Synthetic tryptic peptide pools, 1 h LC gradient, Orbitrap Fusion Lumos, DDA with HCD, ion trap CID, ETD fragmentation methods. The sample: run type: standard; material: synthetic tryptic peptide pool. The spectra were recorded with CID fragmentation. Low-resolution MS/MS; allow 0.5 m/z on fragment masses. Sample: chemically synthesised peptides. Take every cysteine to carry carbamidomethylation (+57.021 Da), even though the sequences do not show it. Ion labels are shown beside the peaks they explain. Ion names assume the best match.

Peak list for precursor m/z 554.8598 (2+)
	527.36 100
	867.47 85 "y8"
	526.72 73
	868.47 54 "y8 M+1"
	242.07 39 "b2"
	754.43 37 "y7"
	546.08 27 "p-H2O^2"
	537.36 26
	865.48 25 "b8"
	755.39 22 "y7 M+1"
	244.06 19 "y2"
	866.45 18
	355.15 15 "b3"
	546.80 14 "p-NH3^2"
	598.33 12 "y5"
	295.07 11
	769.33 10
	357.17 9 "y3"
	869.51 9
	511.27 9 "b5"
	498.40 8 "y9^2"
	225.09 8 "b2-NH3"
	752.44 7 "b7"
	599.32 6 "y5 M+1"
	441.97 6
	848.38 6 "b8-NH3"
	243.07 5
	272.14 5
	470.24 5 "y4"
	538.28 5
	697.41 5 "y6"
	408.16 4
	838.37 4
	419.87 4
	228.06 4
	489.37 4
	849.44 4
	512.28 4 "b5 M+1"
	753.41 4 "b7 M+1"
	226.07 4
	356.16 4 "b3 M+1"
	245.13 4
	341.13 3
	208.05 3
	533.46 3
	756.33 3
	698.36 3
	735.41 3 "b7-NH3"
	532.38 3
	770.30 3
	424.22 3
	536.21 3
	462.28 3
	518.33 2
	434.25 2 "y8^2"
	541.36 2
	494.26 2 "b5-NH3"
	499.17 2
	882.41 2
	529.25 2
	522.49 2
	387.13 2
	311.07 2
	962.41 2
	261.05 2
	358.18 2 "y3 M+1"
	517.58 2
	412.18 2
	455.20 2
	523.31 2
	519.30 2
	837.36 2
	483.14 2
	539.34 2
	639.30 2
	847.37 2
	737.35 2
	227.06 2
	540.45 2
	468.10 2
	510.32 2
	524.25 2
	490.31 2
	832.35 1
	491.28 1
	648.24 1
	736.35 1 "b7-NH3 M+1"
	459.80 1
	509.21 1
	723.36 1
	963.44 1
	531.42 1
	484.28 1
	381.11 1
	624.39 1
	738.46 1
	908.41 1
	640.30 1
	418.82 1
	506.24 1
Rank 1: LQLGVQLLPK
Confidence: 99%
Next best: nothing close
Mods: none | Formula: C52H93N13O13 | Calculated monoisotopic mass: 1107.7016 Da | Precursor error: +3.1 ppm | Matched intensity: 52% | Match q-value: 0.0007 | Precursor neutral mass: 1107.705 Da